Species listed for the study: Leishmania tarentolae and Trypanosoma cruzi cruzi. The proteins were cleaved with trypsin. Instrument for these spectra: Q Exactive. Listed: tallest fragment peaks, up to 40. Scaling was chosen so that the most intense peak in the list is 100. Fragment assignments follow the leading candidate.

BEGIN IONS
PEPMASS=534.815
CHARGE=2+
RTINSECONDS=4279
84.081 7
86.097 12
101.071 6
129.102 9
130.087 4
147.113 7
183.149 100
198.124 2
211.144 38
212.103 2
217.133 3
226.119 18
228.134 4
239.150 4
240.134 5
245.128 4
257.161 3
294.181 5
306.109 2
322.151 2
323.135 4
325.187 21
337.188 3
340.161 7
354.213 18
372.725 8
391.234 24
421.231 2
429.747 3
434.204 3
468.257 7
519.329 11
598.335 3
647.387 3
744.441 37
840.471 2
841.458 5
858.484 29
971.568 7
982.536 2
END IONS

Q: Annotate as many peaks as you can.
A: imm(K-NH3) at 84.081; imm(L/I) at 86.097; imm(Q) at 101.071; y1-H2O at 129.102; y1-NH3 at 130.087; y1 at 147.113; a2 at 183.149; int. PQ-CO at 198.124; b2 at 211.144; int. NP at 212.103; int. PF-CO at 217.133; int. PQ at 226.119; int. IN at 228.134; int. PF at 245.128; int. QK at 257.161; y2 at 294.181; b3 at 325.187; int. NPQ at 340.161; int. PQK at 354.213; y6 2+ at 372.725; y3 at 391.234; y7-NH3 2+ at 421.231; y7 2+ at 429.747; int. NPQK at 468.257; y4 at 519.329; int. PQKPF at 598.335; y5 at 647.387; y6 at 744.441; y7-NH3 at 841.458; y7 at 858.484; y8 at 971.568

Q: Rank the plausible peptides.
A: PINPQKPFK
Est. probability: 0.99
Runners-up: nothing close

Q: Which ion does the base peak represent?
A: m/z 183.149: a2, the first 2 residues (PI), charge 1+, minus CO.

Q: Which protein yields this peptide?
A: Pyruvate dehydrogenase E1 component subunit alpha (C3747_2g671, O96865, Trypanosoma cruzi), residues 16 to 24 (not unique: other genes encoding it, 3).

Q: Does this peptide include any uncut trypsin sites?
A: Missed sites: 0.

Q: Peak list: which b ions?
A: b2 and b3.